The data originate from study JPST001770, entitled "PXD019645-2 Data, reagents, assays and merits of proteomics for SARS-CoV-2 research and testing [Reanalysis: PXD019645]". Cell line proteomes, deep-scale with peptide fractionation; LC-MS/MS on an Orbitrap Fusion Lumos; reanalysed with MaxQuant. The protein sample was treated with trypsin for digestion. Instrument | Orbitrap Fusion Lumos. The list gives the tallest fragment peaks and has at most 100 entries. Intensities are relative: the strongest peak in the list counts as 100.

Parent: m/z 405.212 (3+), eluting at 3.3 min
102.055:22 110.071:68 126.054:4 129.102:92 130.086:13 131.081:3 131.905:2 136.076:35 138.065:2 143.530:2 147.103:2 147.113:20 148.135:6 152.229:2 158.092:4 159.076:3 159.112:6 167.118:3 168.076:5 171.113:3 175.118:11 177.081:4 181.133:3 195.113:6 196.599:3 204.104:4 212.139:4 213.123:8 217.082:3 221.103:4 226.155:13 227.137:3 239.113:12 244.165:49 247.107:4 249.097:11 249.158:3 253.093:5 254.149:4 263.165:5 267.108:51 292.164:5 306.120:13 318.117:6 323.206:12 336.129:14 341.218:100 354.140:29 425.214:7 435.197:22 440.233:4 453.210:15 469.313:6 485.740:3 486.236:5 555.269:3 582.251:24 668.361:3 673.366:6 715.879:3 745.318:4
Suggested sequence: HESVEYKPPK (prob. 0.99)
PTMs: none
Chemical formula: C55H84N14O17
Theoretical neutral mass: 1212.6139 Da
Intensity explained: 82%
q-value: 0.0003
Precursor neutral mass: 1212.614 Da
Residues the ladder does not order: H1-E2
What each peak is:
  341.218 y3
  129.102 y1-H2O
  110.071 imm. H
  267.108 b2
  244.165 y2
  136.076 imm. Y
  354.140 b3
  582.251 b5
  435.197 b4-H2O
  102.055 imm. E
  147.113 y1
  453.210 b4
  336.129 b3-H2O
  130.086 y1-NH3
  226.155 y2-H2O
  239.113 a2
  323.206 y3-H2O
  249.097 b2-H2O
  425.214 a4
  469.313 y4
  195.113 int PP
  292.164 int YK
  745.318 b6
  485.740 b8²⁺
  217.082 int ES
  227.137 y2-NH3
  167.118 int PP-CO
  171.113 y3²⁺